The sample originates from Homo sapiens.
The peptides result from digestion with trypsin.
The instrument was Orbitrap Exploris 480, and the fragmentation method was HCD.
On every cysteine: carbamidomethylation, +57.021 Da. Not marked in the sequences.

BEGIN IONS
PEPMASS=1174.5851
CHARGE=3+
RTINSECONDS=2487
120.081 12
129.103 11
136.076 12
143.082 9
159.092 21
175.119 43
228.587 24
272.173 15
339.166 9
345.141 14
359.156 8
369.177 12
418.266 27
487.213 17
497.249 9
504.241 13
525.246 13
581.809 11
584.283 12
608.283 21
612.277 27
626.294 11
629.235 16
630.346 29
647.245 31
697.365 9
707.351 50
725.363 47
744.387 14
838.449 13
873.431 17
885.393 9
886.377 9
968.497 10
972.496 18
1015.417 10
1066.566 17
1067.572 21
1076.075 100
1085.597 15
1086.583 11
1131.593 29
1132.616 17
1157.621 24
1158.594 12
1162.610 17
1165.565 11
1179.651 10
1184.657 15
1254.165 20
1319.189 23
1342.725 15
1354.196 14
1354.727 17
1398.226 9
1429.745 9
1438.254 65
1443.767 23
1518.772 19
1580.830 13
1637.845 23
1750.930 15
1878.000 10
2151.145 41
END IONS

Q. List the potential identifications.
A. {"AATDQCPAAEGWIPGFVLGHTSAVIVENPDGTLK": "99%"}

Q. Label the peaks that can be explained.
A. 418.266: y4+, 630.346: y6+, 744.387: y7+, 873.431: y8+, 972.496: y9+, 1184.657: y11+, 1342.725: y13+, 1443.767: y14+, 1580.830: y15+, 1637.845: y16+, 1750.930: y17+, 2151.145: y21+, 1076.075: y21++, 1132.616: y22++, 1254.165: y24++, 1354.196: y26++, 1438.254: y28++, 143.082: b2+, 359.156: b4+, 487.213: b5+, 647.245: b6+, 886.377: b9+, 1015.417: b10+, 129.103: y1-H2O+, 1067.572: y10-H2O+, 1429.745: y28-NH3++, 629.235: b6-H2O+, 345.141: TDQ internal, 369.177: PAAE internal, 612.277: PAAEGW internal, 120.081: Imm-F, 159.092: Imm-W